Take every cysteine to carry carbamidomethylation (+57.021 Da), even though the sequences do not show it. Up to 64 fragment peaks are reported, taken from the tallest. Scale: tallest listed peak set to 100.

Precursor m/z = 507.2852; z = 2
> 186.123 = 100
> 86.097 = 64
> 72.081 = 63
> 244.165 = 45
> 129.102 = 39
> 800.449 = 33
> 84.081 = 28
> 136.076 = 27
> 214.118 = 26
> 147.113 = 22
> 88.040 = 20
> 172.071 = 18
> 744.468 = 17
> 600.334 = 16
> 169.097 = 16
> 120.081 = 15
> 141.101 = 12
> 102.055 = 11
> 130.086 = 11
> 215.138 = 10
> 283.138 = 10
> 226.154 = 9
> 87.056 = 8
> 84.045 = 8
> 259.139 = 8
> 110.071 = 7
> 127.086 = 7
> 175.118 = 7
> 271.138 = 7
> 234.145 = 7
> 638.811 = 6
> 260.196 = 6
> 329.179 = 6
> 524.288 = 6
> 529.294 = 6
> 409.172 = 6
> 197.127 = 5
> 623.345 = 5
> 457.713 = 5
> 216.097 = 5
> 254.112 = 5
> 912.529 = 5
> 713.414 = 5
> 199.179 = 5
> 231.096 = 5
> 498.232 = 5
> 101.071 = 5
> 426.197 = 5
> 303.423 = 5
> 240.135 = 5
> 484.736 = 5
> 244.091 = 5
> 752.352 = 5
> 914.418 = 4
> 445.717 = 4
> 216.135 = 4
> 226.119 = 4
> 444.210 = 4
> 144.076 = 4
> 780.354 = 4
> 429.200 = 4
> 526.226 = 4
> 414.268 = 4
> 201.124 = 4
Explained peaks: 147.11 (y1) | 244.17 (y2) | 414.27 (y4) | 600.33 (y6) | 713.41 (y7) | 800.45 (y8) | 214.12 (b2) | 129.10 (y1-H2O) | 130.09 (y1-NH3) | 226.15 (y2-H2O) | 283.14 (b3-H2O) | 87.06 (a1) | 186.12 (a2) | 201.12 (int(SI)) | 244.09 (int(GEG)) | 72.08 (Imm-V) | 84.05 (Imm-E-H2O) | 84.08 (Imm-K-NH3) | 86.10 (Imm-L/I) | 102.06 (Imm-E)
Hits:
1) NVSIGEGIPK (0.99)
Mods: none | Theoretical neutral mass: 1012.5553 Da | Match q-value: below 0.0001 | Organism: Bacillus atrophaeus | Residues the ladder does not order: N1-V2, G5-E6, G7-I8

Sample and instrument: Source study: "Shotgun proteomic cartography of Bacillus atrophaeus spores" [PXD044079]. Taxonomy: Bacillus atrophaeus ATCC 9372. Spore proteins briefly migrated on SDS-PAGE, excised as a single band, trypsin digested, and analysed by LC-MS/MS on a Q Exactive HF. The sample: strain: ATCC 9372; material: spores; extract: SDS-PAGE single band, trypsin digest. The protein sample was treated with trypsin for digestion. The experiment used Q Exactive HF as its mass spectrometer.